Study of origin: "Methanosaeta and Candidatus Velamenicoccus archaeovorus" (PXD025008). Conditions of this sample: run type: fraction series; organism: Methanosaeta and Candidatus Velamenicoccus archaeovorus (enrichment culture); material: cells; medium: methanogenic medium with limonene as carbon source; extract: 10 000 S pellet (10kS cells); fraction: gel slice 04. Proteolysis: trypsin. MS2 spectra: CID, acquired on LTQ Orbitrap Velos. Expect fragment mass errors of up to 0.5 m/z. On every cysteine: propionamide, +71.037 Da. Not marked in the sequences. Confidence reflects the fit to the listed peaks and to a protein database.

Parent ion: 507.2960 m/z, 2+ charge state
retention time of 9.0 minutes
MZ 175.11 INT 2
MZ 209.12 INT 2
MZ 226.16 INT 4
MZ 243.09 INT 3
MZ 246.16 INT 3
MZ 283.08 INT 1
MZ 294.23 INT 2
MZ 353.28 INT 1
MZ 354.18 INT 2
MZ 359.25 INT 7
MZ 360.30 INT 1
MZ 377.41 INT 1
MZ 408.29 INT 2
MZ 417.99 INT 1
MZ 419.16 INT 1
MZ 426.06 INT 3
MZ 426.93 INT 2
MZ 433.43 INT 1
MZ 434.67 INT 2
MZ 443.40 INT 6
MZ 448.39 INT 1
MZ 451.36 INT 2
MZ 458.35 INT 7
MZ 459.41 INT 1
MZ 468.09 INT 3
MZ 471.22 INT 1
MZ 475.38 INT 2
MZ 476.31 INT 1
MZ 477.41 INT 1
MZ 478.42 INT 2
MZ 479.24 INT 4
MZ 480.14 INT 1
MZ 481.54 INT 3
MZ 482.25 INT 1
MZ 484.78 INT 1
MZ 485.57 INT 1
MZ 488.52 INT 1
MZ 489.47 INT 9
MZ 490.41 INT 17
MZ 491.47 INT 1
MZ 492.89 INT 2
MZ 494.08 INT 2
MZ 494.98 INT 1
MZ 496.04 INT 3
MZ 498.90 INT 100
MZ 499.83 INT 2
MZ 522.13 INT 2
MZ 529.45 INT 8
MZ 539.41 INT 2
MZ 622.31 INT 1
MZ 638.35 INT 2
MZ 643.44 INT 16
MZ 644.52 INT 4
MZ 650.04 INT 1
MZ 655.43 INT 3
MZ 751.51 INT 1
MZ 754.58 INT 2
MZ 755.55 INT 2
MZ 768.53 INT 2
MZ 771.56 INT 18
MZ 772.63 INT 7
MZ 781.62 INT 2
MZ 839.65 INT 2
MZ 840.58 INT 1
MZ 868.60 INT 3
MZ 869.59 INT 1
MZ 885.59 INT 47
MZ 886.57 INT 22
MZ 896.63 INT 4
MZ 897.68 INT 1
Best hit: KNQNAVLAR, 0.99
Molecular formula: C42H76N16O13
Bond coverage: 8 of 8
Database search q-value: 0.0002
Precursor neutral mass: 1012.577 Da
Order not fixed by the main ion series: none
Assigned peaks:
175.11	y1
246.16	y2
359.25	y3
458.35	y4
529.45	y5
643.44	y6
771.56	y7
885.59	y8
443.40	y8++
655.43	b6
868.60	y8-NH3
226.16	b2-NH3
354.18	b3-NH3
360.30	y3 isotope
459.41	y4 isotope
644.52	y6 isotope
772.63	y7 isotope
869.59	y8-NH3 isotope
886.57	y8 isotope